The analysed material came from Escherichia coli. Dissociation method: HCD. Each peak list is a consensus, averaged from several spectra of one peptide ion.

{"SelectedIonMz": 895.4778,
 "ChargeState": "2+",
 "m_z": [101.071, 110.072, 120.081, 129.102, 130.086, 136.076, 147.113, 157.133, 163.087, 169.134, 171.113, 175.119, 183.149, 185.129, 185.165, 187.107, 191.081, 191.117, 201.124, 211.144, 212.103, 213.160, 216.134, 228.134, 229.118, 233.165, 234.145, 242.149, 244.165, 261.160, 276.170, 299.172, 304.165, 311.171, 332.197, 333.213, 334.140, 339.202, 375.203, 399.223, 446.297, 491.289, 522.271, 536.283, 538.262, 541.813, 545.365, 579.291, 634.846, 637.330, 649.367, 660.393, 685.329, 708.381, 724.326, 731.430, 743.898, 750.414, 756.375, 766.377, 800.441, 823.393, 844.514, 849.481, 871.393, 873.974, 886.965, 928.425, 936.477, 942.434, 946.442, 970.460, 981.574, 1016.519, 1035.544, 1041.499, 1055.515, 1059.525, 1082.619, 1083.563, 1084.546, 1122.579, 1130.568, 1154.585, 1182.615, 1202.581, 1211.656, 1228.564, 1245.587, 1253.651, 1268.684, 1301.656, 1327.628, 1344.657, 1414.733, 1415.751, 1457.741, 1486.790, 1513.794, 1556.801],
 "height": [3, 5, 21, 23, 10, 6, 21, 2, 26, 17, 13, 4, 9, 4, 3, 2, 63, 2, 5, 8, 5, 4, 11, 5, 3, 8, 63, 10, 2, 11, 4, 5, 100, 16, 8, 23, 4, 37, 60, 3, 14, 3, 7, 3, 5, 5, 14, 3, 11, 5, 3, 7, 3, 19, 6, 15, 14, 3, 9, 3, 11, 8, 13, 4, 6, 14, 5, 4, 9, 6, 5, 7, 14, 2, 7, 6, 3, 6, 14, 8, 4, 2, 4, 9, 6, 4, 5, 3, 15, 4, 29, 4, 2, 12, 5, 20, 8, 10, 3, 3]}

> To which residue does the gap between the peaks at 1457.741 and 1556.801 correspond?
The interval measures 99.060 and matches valine (V), residue mass 99.068.

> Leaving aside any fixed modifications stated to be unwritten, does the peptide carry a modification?
Yes. The peptide carries the following: carbamylation on the N-terminus.

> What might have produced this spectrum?
[Carbamyl]-FLAFGETHLADVLVSK
Match confidence: firm

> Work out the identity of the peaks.
y1 (147.113) | y2 (234.145) | y3 (333.213) | y4 (446.297) | y5 (545.365) | y6 (660.393) | y7 (731.430) | y8 (844.514) | y9 (981.574) | y9²⁺ (491.289) | y10 (1082.619) | y10²⁺ (541.813) | y11 (1211.656) | y12 (1268.684) | y12²⁺ (634.846) | y13 (1415.751) | y13²⁺ (708.381) | y14 (1486.790) | y14²⁺ (743.898) | y15²⁺ (800.441) | b1 (191.081) | b2 (304.165) | b3 (375.203) | b4 (522.271) | b5 (579.291) | b8 (946.442) | b9 (1059.525) | b10 (1130.568) | b11 (1245.587) | b12 (1344.657) | b13 (1457.741) | b14 (1556.801) | y1-H2O (129.102) | y1-NH3 (130.086) | y2-H2O (216.134) | b8-H2O (928.425) | a1 (163.087) | a2 (276.170) | parent-NH3²⁺ (886.965) | internal-LA-CO (157.133) | internal-LA (185.129) | internal-VL-CO (185.165) | internal-VS (187.107) | internal-VL (213.160) | internal-LAF (332.197) | internal-FGE (334.140) | internal-LADV (399.223) | Imm-H (110.072) | Imm-F (120.081)